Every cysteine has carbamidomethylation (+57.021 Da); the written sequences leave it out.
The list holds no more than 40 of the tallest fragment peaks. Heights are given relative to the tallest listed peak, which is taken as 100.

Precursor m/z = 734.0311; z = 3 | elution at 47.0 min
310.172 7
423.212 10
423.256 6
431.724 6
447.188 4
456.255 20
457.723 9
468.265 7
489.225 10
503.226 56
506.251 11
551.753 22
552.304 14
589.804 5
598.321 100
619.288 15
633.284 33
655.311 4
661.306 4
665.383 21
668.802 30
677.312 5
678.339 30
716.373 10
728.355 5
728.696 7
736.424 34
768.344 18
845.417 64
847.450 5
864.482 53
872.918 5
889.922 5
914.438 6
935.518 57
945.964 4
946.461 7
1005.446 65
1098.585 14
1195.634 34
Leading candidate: ADRIPYECPYAQAIEIYK (99%)
Modifications: only the fixed ones; Monoisotopic mass: 2199.0670 Da; Cleavages seen: 12 of 17; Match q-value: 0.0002; Protein: Tetratricopeptide repeat protein (NEF87_004034, A0ABY6HYW2); Species: Candidatus Lokiarchaeum; Observed mass: 2199.071 Da; Residues whose order the peaks leave open: A1-I4, P5-Y6, Y17-K18
Assignments: 310.172 -> y2, 423.212 -> b7(2+), 423.256 -> y3, 456.255 -> b4, 468.265 -> y8(2+), 503.226 -> b8(2+), 551.753 -> b9(2+), 552.304 -> y4, 589.804 -> y10-NH3(2+), 598.321 -> y10(2+), 633.284 -> b10(2+), 665.383 -> y5, 668.802 -> b11(2+), 678.339 -> y11(2+), 716.373 -> b6, 728.355 -> precursor-NH3(3+), 728.696 -> precursor-NH3(3+) 13C, 736.424 -> y6, 768.344 -> b13(2+), 845.417 -> b7, 847.450 -> y7-NH3, 864.482 -> y7, 872.918 -> y14(2+), 935.518 -> y8, 945.964 -> b16(2+), 946.461 -> b16(2+) 13C, 1005.446 -> b8, 1098.585 -> y9, 1195.634 -> y10

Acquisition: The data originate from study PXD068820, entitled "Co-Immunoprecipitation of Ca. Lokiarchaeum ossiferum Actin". The sample comes from Candidatus Lokiarchaeum ossiferum. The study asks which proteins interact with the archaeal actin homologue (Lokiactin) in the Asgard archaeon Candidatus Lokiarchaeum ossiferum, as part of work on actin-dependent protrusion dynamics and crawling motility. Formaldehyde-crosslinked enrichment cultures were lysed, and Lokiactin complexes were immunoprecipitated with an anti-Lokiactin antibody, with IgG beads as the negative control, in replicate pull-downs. Sample conditions: material: formaldehyde-crosslinked cell lysate; treatment: anti-Lokiactin antibody pull-down; extract: immunoprecipitation, on-bead digest. The protease used was trypsin. Data acquired on timsTOF HT.